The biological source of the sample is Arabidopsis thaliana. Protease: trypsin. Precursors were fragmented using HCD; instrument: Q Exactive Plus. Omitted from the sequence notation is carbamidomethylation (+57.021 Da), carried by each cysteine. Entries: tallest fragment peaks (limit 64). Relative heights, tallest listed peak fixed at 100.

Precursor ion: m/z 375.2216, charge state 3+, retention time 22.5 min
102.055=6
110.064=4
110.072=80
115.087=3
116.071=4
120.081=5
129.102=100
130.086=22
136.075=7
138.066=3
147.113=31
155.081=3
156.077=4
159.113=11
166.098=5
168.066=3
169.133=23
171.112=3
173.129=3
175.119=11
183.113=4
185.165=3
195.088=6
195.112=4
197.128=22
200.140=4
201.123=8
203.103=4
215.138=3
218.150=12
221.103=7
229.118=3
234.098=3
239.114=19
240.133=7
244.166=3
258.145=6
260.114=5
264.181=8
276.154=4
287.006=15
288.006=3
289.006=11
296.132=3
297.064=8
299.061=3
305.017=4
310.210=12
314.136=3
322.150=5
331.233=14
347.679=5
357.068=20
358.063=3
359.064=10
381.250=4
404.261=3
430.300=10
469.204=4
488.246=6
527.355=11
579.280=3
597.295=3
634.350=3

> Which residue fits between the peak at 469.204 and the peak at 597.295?
It works out to 128.091, which fits lysine (K) (residue mass 128.095).

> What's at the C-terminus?
It is lysine (K).

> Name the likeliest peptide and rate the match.
HTTEKPVLAK
ID confidence: 0.99

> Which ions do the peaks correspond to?
129.102 y1-18
110.072 immonium H
147.113 y1
130.086 y1-17
239.114 b2
331.233 y3
310.210 PVL internal
218.150 y2
527.355 y5
430.300 y4
264.181 y5^2+
201.123 y2-17
221.103 b2-18
102.055 immonium E
322.150 b3-18
347.679 b6^2+
200.140 y2-18
381.250 PVLA internal
469.204 b4
597.295 b5

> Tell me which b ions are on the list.
b2, b4, b5 and b6.

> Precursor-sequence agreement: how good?
The error is +2.9 ppm relative to the theoretical m/z of 375.2205.

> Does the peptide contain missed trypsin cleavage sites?
No missed cleavages.